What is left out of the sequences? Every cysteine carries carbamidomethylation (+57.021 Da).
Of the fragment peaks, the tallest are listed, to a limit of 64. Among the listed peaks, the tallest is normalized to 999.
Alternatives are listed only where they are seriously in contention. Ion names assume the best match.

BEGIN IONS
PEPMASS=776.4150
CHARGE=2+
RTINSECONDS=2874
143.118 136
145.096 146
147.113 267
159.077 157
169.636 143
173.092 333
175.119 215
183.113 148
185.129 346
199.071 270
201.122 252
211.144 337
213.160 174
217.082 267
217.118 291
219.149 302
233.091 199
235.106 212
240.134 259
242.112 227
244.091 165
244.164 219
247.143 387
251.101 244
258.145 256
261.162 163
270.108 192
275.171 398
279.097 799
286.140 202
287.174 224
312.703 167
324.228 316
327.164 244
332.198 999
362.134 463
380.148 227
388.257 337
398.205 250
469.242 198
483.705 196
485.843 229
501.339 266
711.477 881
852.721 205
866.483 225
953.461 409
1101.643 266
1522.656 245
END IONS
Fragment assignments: 147.113 [y1]; 201.122 [y2-NH3]; 251.101 [a2]; 258.145 [y3-NH3]; 275.171 [y3]; 279.097 [b2]; 324.228 [internal-PLL]; 362.134 [b3-H2O]; 380.148 [b3]; 388.257 [y4]; 501.339 [y5]; 711.477 [y7]; 1101.643 [y11]
Ranked matches:
* YDTASTTTPLLIGAK, 0.99
PTMs: none
Formula: C69H114N16O24
Error: -2.4 ppm
Share of listed intensity explained: 35%
Backbone bonds with an ion: 8 of 14
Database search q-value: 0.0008
From protein: chitin synthase (MMYC01_202225, A0A175WEW8)
Stretches of unproven order: Y1-D2, S5-T8, P9-L10, G13-A14

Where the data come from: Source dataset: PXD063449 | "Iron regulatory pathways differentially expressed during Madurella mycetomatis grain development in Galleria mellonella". The analysed material came from Madurella mycetomatis. Recorded for this sample: strain: MM55; material: mycelia; treatment: iron limitation; time: 7 days; medium: iron-deplete yeast nitrogen base with glucose and glutamine, pH 6.5; extract: SDS lysate, FASP tryptic digest. Digestion was done with trypsin. The instrument was Q Exactive, and the fragmentation method was HCD.